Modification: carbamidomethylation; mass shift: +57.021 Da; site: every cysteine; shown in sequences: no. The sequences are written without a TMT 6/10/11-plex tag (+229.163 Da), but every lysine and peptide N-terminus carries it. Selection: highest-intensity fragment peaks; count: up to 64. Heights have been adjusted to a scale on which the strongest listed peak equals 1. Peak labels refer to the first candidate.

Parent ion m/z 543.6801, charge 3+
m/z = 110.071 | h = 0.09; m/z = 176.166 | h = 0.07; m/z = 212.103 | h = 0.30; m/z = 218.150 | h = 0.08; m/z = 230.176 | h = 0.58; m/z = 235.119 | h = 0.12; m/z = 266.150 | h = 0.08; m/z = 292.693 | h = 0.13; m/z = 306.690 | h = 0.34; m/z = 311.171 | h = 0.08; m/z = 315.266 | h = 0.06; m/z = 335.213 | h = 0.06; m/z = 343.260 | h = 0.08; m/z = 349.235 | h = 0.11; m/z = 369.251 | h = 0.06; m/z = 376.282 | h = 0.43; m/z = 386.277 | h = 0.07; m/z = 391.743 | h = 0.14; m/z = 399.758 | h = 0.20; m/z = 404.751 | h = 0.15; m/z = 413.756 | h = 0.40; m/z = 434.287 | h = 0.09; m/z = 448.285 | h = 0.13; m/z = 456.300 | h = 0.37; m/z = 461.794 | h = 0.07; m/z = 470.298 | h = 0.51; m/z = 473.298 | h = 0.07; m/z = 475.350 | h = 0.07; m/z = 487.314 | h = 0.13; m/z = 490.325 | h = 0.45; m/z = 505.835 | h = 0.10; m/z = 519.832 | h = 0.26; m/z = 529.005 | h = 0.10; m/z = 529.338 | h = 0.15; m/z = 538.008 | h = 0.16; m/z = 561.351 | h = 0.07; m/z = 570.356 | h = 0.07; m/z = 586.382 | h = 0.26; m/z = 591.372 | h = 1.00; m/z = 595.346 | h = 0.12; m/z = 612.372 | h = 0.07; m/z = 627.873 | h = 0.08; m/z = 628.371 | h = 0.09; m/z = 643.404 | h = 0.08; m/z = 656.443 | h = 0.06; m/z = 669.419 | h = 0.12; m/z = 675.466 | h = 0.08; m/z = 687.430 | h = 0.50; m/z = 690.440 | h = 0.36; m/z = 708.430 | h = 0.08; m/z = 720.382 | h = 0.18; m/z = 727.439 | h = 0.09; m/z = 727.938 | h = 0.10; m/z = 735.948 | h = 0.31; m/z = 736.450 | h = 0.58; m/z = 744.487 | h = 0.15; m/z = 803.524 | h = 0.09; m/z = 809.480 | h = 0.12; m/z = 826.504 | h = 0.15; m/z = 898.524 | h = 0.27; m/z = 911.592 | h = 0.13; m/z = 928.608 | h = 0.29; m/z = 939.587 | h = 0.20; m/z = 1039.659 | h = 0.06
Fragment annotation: {"376.282": "y1", "490.325": "y2", "591.372": "y3", "690.440": "y4", "803.524": "y5", "386.277": "b1", "612.372": "b3", "306.690": "b3^2", "826.504": "b5", "413.756": "b5^2", "939.587": "b6", "470.298": "b6^2", "519.832": "b7^2", "570.356": "b8^2", "473.298": "y2-NH3", "595.346": "b3-NH3", "708.430": "b4-NH3", "809.480": "b5-NH3", "404.751": "b5-H2O^2", "561.351": "b8-H2O^2", "911.592": "a6", "538.008": "prec-NH3^3"}
Top candidate: RPEITLVTNK, probability 99%
PTMs: only the fixed ones; Molecular formula: C67[13C]8H131N17[15N]2O20; Calculated monoisotopic mass: 1628.0027 Da; Share of listed intensity explained: 44%; Backbone bonds with an ion: 7 of 9; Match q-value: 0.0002; Source protein: Cell division protein FtsZ (ftsZ, P0A9A8); Residues: 320-329; Measured neutral mass: 1628.018 Da; Residues whose order the peaks leave open: P2-E3, I4-T5

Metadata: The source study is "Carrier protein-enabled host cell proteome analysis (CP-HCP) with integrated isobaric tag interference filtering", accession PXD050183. Material from Escherichia coli was analysed. Sample details: strain: DH5-alpha; material: cell lysate digest; medium: LB broth. The peptides result from digestion with trypsin. Instrument used: Orbitrap Fusion. Fragmentation used: HCD.